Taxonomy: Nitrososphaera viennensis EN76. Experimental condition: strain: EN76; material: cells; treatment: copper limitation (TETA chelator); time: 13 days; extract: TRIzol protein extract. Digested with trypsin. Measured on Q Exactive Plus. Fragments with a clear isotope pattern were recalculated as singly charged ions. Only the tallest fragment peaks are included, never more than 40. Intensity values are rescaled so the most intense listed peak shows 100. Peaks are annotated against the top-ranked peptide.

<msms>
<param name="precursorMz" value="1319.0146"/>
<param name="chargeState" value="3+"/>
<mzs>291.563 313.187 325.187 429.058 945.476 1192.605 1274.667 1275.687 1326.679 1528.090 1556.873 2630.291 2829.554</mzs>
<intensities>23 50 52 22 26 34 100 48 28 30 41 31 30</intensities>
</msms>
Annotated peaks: b3 at 313.187, int(PLN) at 325.187, y11 at 1274.667
Leading candidate: AQLAVQKFADALDAIPLNLAENAGMDPIDTMTELRAK - weak